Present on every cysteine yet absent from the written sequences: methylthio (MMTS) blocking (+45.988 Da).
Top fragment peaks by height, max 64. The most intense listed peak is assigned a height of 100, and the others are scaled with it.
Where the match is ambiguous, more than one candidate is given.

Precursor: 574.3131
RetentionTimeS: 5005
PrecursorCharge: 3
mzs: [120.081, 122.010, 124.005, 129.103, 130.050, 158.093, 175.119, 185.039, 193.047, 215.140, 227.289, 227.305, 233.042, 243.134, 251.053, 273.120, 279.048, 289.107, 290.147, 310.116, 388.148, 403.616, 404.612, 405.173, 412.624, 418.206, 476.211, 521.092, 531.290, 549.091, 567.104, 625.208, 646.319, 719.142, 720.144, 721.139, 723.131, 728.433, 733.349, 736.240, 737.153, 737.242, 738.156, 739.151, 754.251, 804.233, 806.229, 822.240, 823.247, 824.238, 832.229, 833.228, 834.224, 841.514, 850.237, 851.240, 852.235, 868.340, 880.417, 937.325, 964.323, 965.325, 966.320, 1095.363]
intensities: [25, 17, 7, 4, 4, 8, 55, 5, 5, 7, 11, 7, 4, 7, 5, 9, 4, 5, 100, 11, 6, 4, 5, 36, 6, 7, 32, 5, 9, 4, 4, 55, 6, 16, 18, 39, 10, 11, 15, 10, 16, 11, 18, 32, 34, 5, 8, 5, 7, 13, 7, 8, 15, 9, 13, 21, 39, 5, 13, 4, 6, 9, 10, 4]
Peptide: KLGTLASGIFSDIQDR
Estimated probability: 0.99
Explained intensity: 30% | Bonds covered: 8 of 15 | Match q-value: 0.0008
Peak annotations: {"175.119": "y_1", "290.147": "y_2", "418.206": "y_3", "531.290": "y_4", "646.319": "y_5", "733.349": "y_6", "880.417": "y_7", "728.433": "b_8", "841.514": "b_9", "158.093": "y_1-NH3", "273.120": "y_2-NH3", "120.081": "Imm-F"}

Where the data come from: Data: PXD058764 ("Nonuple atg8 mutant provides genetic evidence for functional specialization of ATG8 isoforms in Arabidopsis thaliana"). Species: Arabidopsis thaliana. Recorded for this sample: strain: Col-0; material: seedlings, 7-day-old; extract: streptavidin pull-down of biotinylated proteins, on-bead trypsin digest. Proteins were subjected to digestion with trypsin. Instrument: Orbitrap Exploris 480 (fragmentation by HCD).